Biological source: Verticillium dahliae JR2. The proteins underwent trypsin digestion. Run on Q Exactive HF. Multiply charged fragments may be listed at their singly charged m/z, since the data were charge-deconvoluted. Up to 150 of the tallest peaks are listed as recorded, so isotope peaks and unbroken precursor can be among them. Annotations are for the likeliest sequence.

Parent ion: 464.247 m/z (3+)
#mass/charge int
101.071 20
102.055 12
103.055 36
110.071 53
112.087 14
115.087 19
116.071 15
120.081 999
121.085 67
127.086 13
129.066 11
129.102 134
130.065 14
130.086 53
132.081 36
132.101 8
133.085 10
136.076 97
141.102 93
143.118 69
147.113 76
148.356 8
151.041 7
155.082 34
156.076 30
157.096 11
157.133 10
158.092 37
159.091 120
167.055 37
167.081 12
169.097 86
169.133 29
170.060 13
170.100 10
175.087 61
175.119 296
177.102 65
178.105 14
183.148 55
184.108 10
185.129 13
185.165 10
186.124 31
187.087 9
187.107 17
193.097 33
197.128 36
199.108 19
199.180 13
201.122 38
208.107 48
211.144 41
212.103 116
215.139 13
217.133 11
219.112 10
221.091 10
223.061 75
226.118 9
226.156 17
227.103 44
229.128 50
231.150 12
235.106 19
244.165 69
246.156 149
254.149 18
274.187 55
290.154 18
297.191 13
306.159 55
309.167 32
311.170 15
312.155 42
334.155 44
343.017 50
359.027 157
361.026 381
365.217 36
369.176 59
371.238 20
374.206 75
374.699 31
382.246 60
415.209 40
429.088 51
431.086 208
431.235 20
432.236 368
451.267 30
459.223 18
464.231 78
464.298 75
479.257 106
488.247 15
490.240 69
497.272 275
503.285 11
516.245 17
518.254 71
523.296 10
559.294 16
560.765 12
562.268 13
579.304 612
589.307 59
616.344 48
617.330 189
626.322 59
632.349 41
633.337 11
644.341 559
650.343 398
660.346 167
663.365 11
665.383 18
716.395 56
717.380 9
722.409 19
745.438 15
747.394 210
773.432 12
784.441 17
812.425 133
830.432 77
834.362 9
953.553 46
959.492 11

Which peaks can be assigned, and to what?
{"175.119": "y(1) +R", "246.156": "y(2) +A", "432.236": "y(3) +W", "579.304": "y(4) +F", "290.154": "y(4)^2", "650.343": "y(5) +A", "747.394": "y(6) +P", "186.124": "b(2) +KG", "382.246": "b(4) +PV", "497.272": "b(5) +D", "644.341": "b(6) +F", "812.425": "b(8) +PA", "959.492": "b(9) +F", "158.092": "y(1)-NH3", "229.128": "y(2)-NH3", "415.209": "y(3)-NH3", "208.107": "y(3)-NH3^2", "169.097": "b(2)-NH3", "365.217": "b(4)-NH3", "479.257": "b(5)-H2O", "616.344": "a(6)", "784.441": "a(8)", "127.086": "GP-CO internal", "155.082": "GP internal", "169.133": "PV-CO internal", "197.128": "PV internal", "219.112": "AF internal", "254.149": "GPV internal", "306.159": "FW-CO internal", "312.155": "PVD internal", "334.155": "FW internal", "369.176": "GPVD internal", "459.223": "PVDF internal", "112.087": "immonium R-NH3", "120.081": "immonium F", "159.091": "immonium W", "121.085": "immonium F M+1", "170.100": "b(2)-NH3 M+1"}

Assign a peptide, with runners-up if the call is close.
1. KGPVDFPAFWAR, 99%

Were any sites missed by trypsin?
The number of missed sites is 1: after K1.

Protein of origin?
Carbohydrate kinase PfkB domain-containing protein (BJF96_g2021, A0AA45APY1), residues 372 to 383; it is shared, with other genes numbering 1.

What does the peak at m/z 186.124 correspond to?
Identity of m/z 186.124: b(2) - the first 2 residues (KG), charge 1+.